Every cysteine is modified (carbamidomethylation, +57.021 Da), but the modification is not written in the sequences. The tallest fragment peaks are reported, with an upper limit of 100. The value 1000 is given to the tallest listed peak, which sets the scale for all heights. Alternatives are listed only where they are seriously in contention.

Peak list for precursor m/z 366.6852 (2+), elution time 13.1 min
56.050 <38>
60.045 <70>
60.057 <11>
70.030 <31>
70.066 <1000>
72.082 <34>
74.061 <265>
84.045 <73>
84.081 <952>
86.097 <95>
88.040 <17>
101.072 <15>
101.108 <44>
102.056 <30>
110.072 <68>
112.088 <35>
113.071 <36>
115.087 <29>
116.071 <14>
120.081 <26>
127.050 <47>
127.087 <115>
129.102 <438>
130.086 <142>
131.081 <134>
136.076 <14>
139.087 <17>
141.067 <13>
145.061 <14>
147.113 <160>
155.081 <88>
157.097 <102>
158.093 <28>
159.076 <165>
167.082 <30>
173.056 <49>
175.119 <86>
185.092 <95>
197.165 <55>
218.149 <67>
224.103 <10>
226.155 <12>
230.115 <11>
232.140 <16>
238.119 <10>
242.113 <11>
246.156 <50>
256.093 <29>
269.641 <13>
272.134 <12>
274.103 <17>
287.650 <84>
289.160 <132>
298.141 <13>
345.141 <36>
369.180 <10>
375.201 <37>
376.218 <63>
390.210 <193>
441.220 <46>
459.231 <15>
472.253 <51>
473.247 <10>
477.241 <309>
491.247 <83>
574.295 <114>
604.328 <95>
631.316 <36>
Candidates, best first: {"TGPSTGGR": "very high, 99%"}
PTMs: none
Formula: C28H49N11O12
Protein: Filaggrin (FLG, P20930)
Residues: 1782-1789
Taxon: Homo sapiens
Observed mass: 731.356 Da
Ion assignments: 60.05 [S immonium], 70.07 [P immonium], 74.06 [a1], 112.09 [R-NH3 immonium], 127.09 [internal-GP-CO], 131.08 [a2], 141.07 [b2-H2O], 155.08 [internal-GP], 157.10 [internal-PS-CO], 158.09 [y1-NH3], 159.08 [b2], 167.08 [internal-PS-H2O], 175.12 [y1], 185.09 [internal-PS], 224.10 [internal-GPS-H2O], 232.14 [y2], 238.12 [b3-H2O], 242.11 [internal-GPS], 272.13 [y3-NH3], 287.65 [y6^2], 289.16 [y3], 390.21 [y4], 459.23 [y5-H2O], 477.24 [y5], 574.30 [y6], 631.32 [y7]

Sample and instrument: Organism of origin: Homo sapiens. Sample conditions: material: cell line; strain: OVKATE. The peptides come from proteins digested with trypsin. The technique used to fragment the peptides was HCD.